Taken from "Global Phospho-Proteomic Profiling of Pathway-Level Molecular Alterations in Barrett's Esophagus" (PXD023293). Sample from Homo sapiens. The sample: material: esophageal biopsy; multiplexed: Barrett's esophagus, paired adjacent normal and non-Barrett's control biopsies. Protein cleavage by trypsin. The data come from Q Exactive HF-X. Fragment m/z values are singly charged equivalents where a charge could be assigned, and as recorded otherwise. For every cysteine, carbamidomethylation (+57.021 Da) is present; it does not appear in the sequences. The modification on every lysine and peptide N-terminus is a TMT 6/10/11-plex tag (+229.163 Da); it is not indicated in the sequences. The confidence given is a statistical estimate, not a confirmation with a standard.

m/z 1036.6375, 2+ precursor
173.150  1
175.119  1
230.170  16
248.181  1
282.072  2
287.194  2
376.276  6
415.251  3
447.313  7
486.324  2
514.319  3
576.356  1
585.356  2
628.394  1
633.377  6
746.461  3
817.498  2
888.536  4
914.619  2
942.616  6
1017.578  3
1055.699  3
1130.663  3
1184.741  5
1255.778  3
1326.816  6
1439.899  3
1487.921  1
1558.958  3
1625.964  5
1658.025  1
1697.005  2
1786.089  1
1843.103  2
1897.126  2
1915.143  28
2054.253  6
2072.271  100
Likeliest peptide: GQVAKLEAALGEAK (confident, 99%)
PTMs: only the fixed ones | Precursor mass error: -0.3 ppm | Intensity explained: 83% | Backbone bonds with an ion: 13 of 13 | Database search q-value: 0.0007 | Source protein: Prelamin-A/C (LMNA, P02545) | Protein positions: 167-180 | Measured neutral mass: 2071.260 Da
Ions assigned: {"2072.271": "prec", "230.170": "cleaved tag", "447.313": "y2", "376.276": "y1", "942.616": "b5", "1326.816": "b9", "633.377": "y4", "1625.964": "b12", "1184.741": "b7", "888.536": "y7", "1130.663": "y9", "514.319": "b3", "1558.958": "y11", "415.251": "b2", "1055.699": "b6", "1017.578": "y8", "1439.899": "b10", "746.461": "y5", "1255.778": "b8", "585.356": "b4", "1697.005": "b13", "817.498": "y6", "287.194": "b1", "486.324": "a3", "914.619": "a5", "1658.025": "y12", "576.356": "y3", "1487.921": "y10", "628.394": "b8²⁺", "1786.089": "y13"}